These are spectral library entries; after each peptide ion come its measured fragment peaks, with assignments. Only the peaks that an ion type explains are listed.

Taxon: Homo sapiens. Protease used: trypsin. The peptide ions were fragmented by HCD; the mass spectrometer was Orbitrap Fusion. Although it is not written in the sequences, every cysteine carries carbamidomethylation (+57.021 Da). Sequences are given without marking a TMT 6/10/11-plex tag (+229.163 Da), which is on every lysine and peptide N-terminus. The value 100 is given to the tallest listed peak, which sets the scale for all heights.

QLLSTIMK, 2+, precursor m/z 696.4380
230.17 100 intact tag
330.23 20 a1
358.23 60 b1
376.27 42 y1
443.32 9 a2
471.31 37 b2
507.32 25 y2
584.40 27 b3
620.40 13 y3
671.43 16 b4
687.93 6 precursor-17(2+)
721.45 13 y4
754.46 10 b5-18
772.47 17 b5
808.48 28 y5
867.55 8 b6-18
885.56 11 b6
921.56 19 y6
1016.60 8 b7
1034.64 19 y7
Chance of being right: 99%

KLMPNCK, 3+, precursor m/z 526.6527
230.17 100 intact tag
294.22 26 b1(2+)
350.76 32 b2(2+)
376.27 31 y1
416.28 25 b3(2+)
536.30 11 y2
587.42 11 b1
650.35 13 y3
700.51 9 b2
747.40 53 y4
Chance of being right: 99%

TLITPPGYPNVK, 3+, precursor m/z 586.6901
136.08 50 imm Y
230.17 100 intact tag
252.13 14 internal-PPG
331.22 13 b1
343.72 11 y4(2+)
376.27 78 y1
444.30 33 b2
557.39 40 b3
589.39 28 y3
640.42 14 b4-18
658.43 45 b4
686.44 50 y4
Chance of being right: 99%

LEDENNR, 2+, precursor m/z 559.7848
158.09 7 y1-17
175.12 20 y1
230.17 100 intact tag
272.14 6 y2-17
315.26 6 a1
343.25 8 b1
386.18 3 y3-17
403.20 7 y3
472.30 7 b2
532.25 15 y4
551.27 8 precursor-17(2+)
587.32 17 b3
647.27 5 y5
716.37 8 b4
776.31 6 y6
830.41 6 b5
Chance of being right: 99%